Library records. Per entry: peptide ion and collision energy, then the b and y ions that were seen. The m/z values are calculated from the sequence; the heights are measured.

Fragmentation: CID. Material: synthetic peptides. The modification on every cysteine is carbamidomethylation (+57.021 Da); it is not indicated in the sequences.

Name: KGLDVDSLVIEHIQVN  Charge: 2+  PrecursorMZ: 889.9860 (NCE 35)
MZ=823.959|INT=100.0 b15++
MZ=774.425|INT=84.7 b14++
MZ=653.854|INT=26.2 b12++
MZ=710.396|INT=22.6 b13++
MZ=1419.784|INT=18.8 b13
MZ=1169.641|INT=16.4 b11
MZ=1040.599|INT=16.0 b10
MZ=927.515|INT=14.3 b9
MZ=628.330|INT=11.1 b6
MZ=852.457|INT=10.3 y7
MZ=1306.700|INT=9.6 b12
MZ=1151.642|INT=9.4 y10
MZ=828.446|INT=8.0 b8
MZ=610.331|INT=7.5 y5
MZ=739.373|INT=6.7 y6
MZ=951.526|INT=5.8 y8
MZ=414.235|INT=5.3 b4
MZ=1365.737|INT=4.0 y12
MZ=1266.669|INT=4.0 y11
MZ=825.938|INT=3.8 y15++
MZ=513.303|INT=2.9 b5
MZ=715.362|INT=2.4 b7
MZ=360.188|INT=2.1 y3
MZ=1650.870|INT=1.5 y15
MZ=473.272|INT=1.4 y4
MZ=1064.610|INT=1.4 y9
MZ=1480.764|INT=0.9 y13
MZ=299.208|INT=0.8 b3
MZ=797.428|INT=0.6 y14++
MZ=1547.843|INT=0.6 b14
MZ=585.324|INT=0.6 b11++
MZ=683.372|INT=0.4 y12++
MZ=1593.848|INT=0.3 y14
MZ=464.261|INT=0.3 b9++
MZ=576.325|INT=0.2 y10++
MZ=476.267|INT=0.1 y8++
MZ=1646.911|INT=0.1 b15

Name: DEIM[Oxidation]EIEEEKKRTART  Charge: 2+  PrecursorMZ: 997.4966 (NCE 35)
MZ=939.983|INT=100.0 y15++
MZ=937.967|INT=53.2 b15++
MZ=875.462|INT=33.0 y14++
MZ=680.881|INT=29.9 y11++
MZ=876.366|INT=23.9 b7
MZ=860.542|INT=23.0 y7
MZ=559.817|INT=11.0 y9++
MZ=745.402|INT=9.0 y12++
MZ=989.585|INT=8.5 y8
MZ=448.251|INT=5.8 y4
MZ=634.239|INT=5.7 b5
MZ=747.323|INT=5.3 b6
MZ=732.448|INT=4.2 y6
MZ=818.920|INT=4.2 y13++
MZ=604.353|INT=3.9 y5
MZ=773.875|INT=3.3 b12++
MZ=495.296|INT=3.2 y8++
MZ=347.204|INT=3.1 y3
MZ=624.339|INT=2.1 y10++
MZ=505.196|INT=2.0 b4
MZ=824.398|INT=1.4 b13++
MZ=358.161|INT=1.3 b3
MZ=1005.408|INT=0.8 b8

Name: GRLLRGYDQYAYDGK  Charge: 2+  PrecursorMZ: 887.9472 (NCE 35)
MZ=786.384|INT=100.0 b13++
MZ=931.511|INT=16.9 b8
MZ=844.384|INT=10.5 y7
MZ=814.894|INT=7.8 b14++
MZ=466.259|INT=4.8 b8++
MZ=728.870|INT=2.0 b12++
MZ=716.325|INT=1.9 y6
MZ=647.339|INT=1.6 b11++
MZ=1179.495|INT=1.4 y10
MZ=596.399|INT=1.3 b5
MZ=553.262|INT=1.1 y5
MZ=816.484|INT=0.9 b7
MZ=482.225|INT=0.8 y4
MZ=611.820|INT=0.5 b10++
MZ=1059.569|INT=0.5 b9
MZ=530.288|INT=0.5 b9++
MZ=859.436|INT=0.5 y14++
MZ=1561.765|INT=0.4 y13
MZ=959.411|INT=0.4 y8
MZ=319.161|INT=0.4 y3
MZ=1222.633|INT=0.3 b10
MZ=440.298|INT=0.3 b4
MZ=653.421|INT=0.3 b6
MZ=781.386|INT=0.3 y13++
MZ=1293.670|INT=0.3 b11
MZ=1122.474|INT=0.2 y9
MZ=327.214|INT=0.2 b3
MZ=1448.680|INT=0.2 y12
MZ=1456.733|INT=0.1 b12
MZ=408.746|INT=0.1 b7++
MZ=480.209|INT=0.1 y8++
MZ=1335.596|INT=0.1 y11
MZ=668.302|INT=0.1 y11++
MZ=1571.760|INT=0.1 b13
MZ=590.251|INT=0.1 y10++

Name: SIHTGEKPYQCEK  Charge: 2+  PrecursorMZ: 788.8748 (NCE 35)
MZ=688.817|INT=100.0 y11++
MZ=824.361|INT=90.2 y6
MZ=1138.520|INT=60.2 y9
MZ=1239.567|INT=46.9 y10
MZ=753.389|INT=43.2 b7
MZ=625.294|INT=41.0 b6
MZ=952.456|INT=38.0 y7
MZ=715.822|INT=30.1 b12++
MZ=1141.564|INT=16.7 b10
MZ=338.182|INT=16.0 b3
MZ=1013.505|INT=13.7 b9
MZ=439.230|INT=13.5 b4
MZ=620.287|INT=12.7 y10++
MZ=436.186|INT=12.4 y3
MZ=745.359|INT=10.0 y12++
MZ=564.245|INT=8.5 y4
MZ=1081.498|INT=8.5 y8
MZ=1430.637|INT=4.8 b12
MZ=1301.594|INT=4.7 b11
MZ=727.308|INT=3.0 y5
MZ=496.251|INT=2.8 b5
MZ=651.301|INT=2.5 b11++
MZ=1376.626|INT=2.3 y11
MZ=276.155|INT=2.3 y2
MZ=850.442|INT=2.3 b8
MZ=571.285|INT=2.2 b10++
MZ=569.763|INT=0.9 y9++
MZ=507.256|INT=0.3 b9++
MZ=412.684|INT=0.2 y6++

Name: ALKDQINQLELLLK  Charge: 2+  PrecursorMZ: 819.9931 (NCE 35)
MZ=727.932|INT=100.0 y12++
MZ=728.492|INT=100.0 y6
MZ=970.593|INT=55.6 y8
MZ=1326.763|INT=47.5 y11
MZ=1083.677|INT=26.9 y9
MZ=669.393|INT=24.6 b6
MZ=1211.736|INT=21.7 y10
MZ=1379.789|INT=17.6 b12
MZ=486.365|INT=15.0 y4
MZ=1153.621|INT=12.7 b10
MZ=615.408|INT=12.1 y5
MZ=1266.705|INT=11.2 b11
MZ=1492.873|INT=10.7 b13
MZ=428.250|INT=10.2 b4
MZ=1024.579|INT=8.2 b9
MZ=556.309|INT=7.9 b5
MZ=856.550|INT=7.2 y7
MZ=633.856|INT=7.1 b11++
MZ=690.398|INT=7.0 b12++
MZ=373.281|INT=6.9 y3
MZ=784.475|INT=6.3 y13++
MZ=783.436|INT=6.3 b7
MZ=260.197|INT=4.7 y2
MZ=911.495|INT=4.4 b8
MZ=577.314|INT=3.4 b10++
MZ=746.940|INT=3.0 b13++
MZ=1454.858|INT=2.7 y12
MZ=313.223|INT=2.5 b3
MZ=512.793|INT=1.1 b9++
MZ=606.372|INT=0.5 y10++
MZ=542.342|INT=0.3 y9++
MZ=392.222|INT=0.1 b7++

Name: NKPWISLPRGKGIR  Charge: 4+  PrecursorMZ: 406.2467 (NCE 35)
MZ=492.309|INT=100.0 y9++
MZ=392.251|INT=44.2 y7++
MZ=460.614|INT=18.7 y12+++
MZ=328.542|INT=12.2 y9+++
MZ=526.277|INT=10.7 b4
MZ=448.793|INT=9.9 y8++
MZ=363.700|INT=5.4 b6++
MZ=366.237|INT=4.1 y10+++
MZ=503.312|INT=3.2 y13+++
MZ=639.361|INT=3.1 b5
MZ=639.378|INT=3.1 b11++
MZ=320.184|INT=2.7 b5++
MZ=548.851|INT=2.6 y10++
MZ=340.198|INT=2.6 b3
MZ=261.836|INT=1.7 y7+++
MZ=726.393|INT=1.7 b6
MZ=483.289|INT=1.5 b13+++
MZ=263.642|INT=1.3 b4++
MZ=173.116|INT=1.3 y3++
MZ=243.145|INT=1.1 b2
MZ=420.242|INT=1.1 b7++
MZ=288.203|INT=1.0 y2
MZ=299.531|INT=1.0 y8+++
MZ=383.889|INT=0.9 b10+++
MZ=175.119|INT=0.8 y1
MZ=345.224|INT=0.7 y3
MZ=428.263|INT=0.6 y11+++
MZ=468.769|INT=0.5 b8++
MZ=530.341|INT=0.5 y5
MZ=641.891|INT=0.4 y11++
MZ=343.725|INT=0.3 y6++
MZ=473.319|INT=0.3 y4
MZ=445.595|INT=0.3 b12+++
MZ=229.486|INT=0.2 y6+++
MZ=426.587|INT=0.2 b11+++
MZ=237.163|INT=0.2 y4++
MZ=839.477|INT=0.1 b7
MZ=158.445|INT=0.1 y4+++
MZ=546.819|INT=0.1 b9++
MZ=690.417|INT=0.1 y12++
MZ=177.452|INT=0.1 y5+++
MZ=575.330|INT=0.1 b10++
MZ=686.442|INT=0.1 y6
MZ=724.430|INT=0.1 b13++
MZ=754.465|INT=0.1 y13++
MZ=896.579|INT=0.1 y8

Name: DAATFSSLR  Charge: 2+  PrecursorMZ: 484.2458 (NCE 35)
MZ=609.336|INT=100.0 y5
MZ=710.383|INT=84.9 y6
MZ=462.267|INT=70.1 y4
MZ=359.156|INT=63.1 b4
MZ=781.420|INT=49.5 y7
MZ=258.108|INT=35.0 b3
MZ=187.071|INT=33.9 b2
MZ=375.235|INT=20.7 y3
MZ=391.214|INT=17.6 y7++
MZ=506.225|INT=15.7 b5
MZ=593.257|INT=12.7 b6
MZ=288.203|INT=9.9 y2
MZ=175.119|INT=6.4 y1
MZ=680.289|INT=3.9 b7
MZ=355.695|INT=3.9 y6++
MZ=793.373|INT=3.6 b8
MZ=426.732|INT=2.2 y8++
MZ=305.171|INT=0.7 y5++
MZ=852.457|INT=0.1 y8